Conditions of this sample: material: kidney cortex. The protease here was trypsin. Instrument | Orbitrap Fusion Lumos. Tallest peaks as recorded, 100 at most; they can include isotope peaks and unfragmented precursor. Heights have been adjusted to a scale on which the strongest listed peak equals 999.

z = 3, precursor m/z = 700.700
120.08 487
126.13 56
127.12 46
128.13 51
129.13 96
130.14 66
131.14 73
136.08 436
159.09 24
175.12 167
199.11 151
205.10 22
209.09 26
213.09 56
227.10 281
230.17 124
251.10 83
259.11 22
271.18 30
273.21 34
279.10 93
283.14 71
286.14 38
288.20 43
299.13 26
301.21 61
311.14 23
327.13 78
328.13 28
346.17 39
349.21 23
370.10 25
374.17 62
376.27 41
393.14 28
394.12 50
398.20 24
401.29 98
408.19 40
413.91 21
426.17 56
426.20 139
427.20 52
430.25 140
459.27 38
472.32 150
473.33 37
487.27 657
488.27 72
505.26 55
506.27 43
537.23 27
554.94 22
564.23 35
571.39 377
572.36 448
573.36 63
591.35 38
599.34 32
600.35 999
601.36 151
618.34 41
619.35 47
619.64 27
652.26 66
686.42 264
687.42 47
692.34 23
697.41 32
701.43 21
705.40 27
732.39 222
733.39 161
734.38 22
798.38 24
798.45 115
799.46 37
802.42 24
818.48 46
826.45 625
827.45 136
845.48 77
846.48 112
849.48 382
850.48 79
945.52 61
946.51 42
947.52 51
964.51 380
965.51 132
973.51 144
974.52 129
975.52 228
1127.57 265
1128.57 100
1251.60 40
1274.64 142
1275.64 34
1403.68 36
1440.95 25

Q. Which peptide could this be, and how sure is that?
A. (+229.16)-AEGIPEFYDYDVALIR
Est. probability: 99%

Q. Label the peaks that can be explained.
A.
mz,ion
120.08,imm. F
126.13,reporter ion
127.12,reporter ion
128.13,reporter ion
129.13,reporter ion
130.14,reporter ion
131.14,reporter ion
136.08,imm. Y
175.12,y1
199.11,PE-CO internal
209.09,PE-H2O internal
227.10,PE internal
230.17,tag ion
251.10,YD-CO internal
271.18,y2-NH3
273.21,a1
279.10,YD internal
283.14,FY-CO internal
286.14,DVA internal
288.20,y2
301.21,b1
311.14,FY internal
374.17,PEF internal
394.12,DYD internal
401.29,y3
426.17,FYD internal
430.25,b2
459.27,a3
472.32,y4
473.33,y4 M+1
487.27,b3
488.27,b3 M+1
537.23,PEFY internal
571.39,y5
572.36,a4
573.36,a4 M+1
600.35,b4
601.36,b4 M+1
652.26,PEFYD internal
686.42,y6
687.42,y6 M+1
697.41,b5
798.45,a6
799.46,a6 M+1
826.45,b6
827.45,b6 M+1
849.48,y7
850.48,y7 M+1
945.52,a7
964.51,y8
965.51,y8 M+1
973.51,b7
974.52,b7 M+1
1127.57,y9
1128.57,y9 M+1
1251.60,b9
1274.64,y10
1275.64,y10 M+1
1403.68,y11

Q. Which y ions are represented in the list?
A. y1, y2, y3, y4, y5, y6, y7, y8, y9, y10 and y11.

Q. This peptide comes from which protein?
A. Complement factor B (CFB, A0ABI7YSR0), residues 566 to 581.